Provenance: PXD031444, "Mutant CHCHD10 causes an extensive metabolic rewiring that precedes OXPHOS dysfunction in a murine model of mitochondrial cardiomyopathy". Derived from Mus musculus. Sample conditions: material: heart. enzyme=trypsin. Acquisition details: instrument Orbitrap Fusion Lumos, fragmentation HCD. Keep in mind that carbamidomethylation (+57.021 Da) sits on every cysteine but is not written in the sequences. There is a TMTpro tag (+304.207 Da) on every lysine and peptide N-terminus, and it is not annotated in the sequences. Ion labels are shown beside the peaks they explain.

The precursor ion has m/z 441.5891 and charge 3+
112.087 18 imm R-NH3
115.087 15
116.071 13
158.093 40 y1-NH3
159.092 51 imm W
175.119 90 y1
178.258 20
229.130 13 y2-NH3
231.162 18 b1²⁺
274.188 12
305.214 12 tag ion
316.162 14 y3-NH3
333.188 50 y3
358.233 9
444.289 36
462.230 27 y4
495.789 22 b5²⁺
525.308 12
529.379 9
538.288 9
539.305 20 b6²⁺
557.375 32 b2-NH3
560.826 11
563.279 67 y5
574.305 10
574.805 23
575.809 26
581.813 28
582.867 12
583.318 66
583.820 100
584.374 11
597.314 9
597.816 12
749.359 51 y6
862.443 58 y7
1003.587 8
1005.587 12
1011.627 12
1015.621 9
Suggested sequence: RLWTESAR (prob. 99%)
Modified residues: only the fixed ones; Theoretical neutral mass: 1321.7427 Da; Explained intensity: 55%; Bond coverage: 7 of 7; From protein: Retinol dehydrogenase 13 (Rdh13, Q8CEE7); Protein positions: 308-315; Measured neutral mass: 1321.745 Da; Order taken from the database: none